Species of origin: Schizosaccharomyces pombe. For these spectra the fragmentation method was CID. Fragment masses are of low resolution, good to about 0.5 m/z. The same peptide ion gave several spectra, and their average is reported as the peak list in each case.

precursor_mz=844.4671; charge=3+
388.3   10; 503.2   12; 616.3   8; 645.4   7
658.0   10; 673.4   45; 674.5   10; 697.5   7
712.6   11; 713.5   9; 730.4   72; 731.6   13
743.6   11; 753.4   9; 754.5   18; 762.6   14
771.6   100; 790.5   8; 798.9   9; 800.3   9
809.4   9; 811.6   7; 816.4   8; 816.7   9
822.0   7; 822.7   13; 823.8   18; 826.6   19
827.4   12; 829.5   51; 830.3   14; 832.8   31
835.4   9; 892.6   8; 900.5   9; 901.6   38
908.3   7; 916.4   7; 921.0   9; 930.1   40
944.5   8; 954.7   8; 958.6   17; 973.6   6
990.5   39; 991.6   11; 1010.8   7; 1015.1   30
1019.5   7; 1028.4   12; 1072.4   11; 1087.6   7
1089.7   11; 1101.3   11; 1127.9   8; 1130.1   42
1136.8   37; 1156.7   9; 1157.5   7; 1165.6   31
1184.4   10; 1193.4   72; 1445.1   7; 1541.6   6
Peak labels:
ion	m/z
y4	388.3
y5 +D	503.2
y6 +I	616.3
y7 +G	673.4
y8 +G	730.4
y10 +FI	990.5
y11 +V	1089.7
y16++	816.7
y18++ +IA	908.3
y19++ +A	944.5
b6	645.4
b8 +AI	829.5
b9 +A	900.5
b10 +Q	1028.4
b11 +Q	1156.7
b13++ +GT	658.0
b15++ +QV	771.6
b17++ +FI	901.6
b18++ +G	930.1
b19++ +G	958.6
b20++ +I	1015.1
b21++ +D	1072.4
b22++ +G	1101.3
b23++ +A	1136.8
b24++ +I	1193.4
y10-NH3	973.6
y15-H2O++	743.6
b15-H2O++	762.6
b17-H2O++	892.6
b18-H2O++	921.0
b24-H2O++ or y24++	1184.4
y7 iso1	674.5
y8 iso1	731.6
y10 iso1	991.6
b11 iso1	1157.5
Possible peptides: {"YPLTAVAIAQQGTQVFIGGIDGAIK": 0.99}
Molecular formula: C116H187N29O34; Theoretical neutral mass: 2530.3795 Da; Matched intensity: 68%; Bond coverage: 17 of 24; Source protein: Pre-mRNA-splicing factor cwf17 (cwf17, O94620); Residues: 178-202; Taxon: Schizosaccharomyces pombe; Order taken from the database: Y1-V6, G12-T13, F16-I17